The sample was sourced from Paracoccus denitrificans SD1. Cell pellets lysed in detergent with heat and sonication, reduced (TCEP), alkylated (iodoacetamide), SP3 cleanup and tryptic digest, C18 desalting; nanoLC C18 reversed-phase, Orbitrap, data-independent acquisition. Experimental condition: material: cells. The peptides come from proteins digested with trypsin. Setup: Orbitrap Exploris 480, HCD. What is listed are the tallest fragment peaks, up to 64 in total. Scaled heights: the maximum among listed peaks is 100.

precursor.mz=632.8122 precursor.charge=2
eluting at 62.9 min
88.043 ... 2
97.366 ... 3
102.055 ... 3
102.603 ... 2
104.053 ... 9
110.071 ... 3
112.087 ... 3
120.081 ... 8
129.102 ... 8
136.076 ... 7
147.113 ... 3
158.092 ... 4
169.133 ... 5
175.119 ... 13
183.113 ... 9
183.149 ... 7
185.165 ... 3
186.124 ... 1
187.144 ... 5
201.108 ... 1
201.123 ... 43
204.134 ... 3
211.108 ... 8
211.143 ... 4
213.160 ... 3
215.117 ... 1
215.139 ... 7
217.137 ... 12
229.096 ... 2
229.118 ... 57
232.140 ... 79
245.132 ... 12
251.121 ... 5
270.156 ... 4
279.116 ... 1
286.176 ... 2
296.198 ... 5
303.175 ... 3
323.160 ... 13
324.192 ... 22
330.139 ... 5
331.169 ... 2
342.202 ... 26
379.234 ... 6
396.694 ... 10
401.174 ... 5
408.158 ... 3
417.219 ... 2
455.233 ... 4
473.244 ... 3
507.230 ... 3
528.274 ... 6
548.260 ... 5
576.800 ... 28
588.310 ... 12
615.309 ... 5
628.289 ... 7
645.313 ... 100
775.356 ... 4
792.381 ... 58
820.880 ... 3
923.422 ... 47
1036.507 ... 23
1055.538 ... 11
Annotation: y1 +R = 175.119; y2 +Q = 303.175; y3 +N = 417.219; y4 +M = 548.260; y5 +P = 645.313; y5 2+ = 323.160; y6 +F = 792.381; y6 2+ = 396.694; y7 +M = 923.422; y8 +I = 1036.507; b2 +EV = 229.118; b3 +I = 342.202; b4 +M = 473.244; y1-NH3 = 158.092; y5-NH3 = 628.289; y6-NH3 = 775.356; b2-H2O = 211.108; b3-H2O = 324.192; b4-H2O = 455.233; a1 = 102.055; a2 = 201.123; int. VI-CO = 185.165; int. VI = 213.160; int. IM-CO = 217.137; int. IM = 245.132; int. MF-CO = 251.121; int. MF = 279.116; imm(M) = 104.053; imm(R-NH3) = 112.087; imm(F) = 120.081
Peptide matches:
- EVIMFPMNQR (prob. 99%)
Mods: none; Monoisotopic mass: 1263.6104 Da; Share of listed intensity explained: 67%; Backbone bonds with an ion: 8 of 9; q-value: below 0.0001; Source protein: Aspartate--tRNA(Asp/Asn) ligase (aspS, A1B431); Location: 554-563; Organism: Paracoccus denitrificans; Precursor neutral mass: 1263.610 Da; Residues the ladder does not order: E1-V2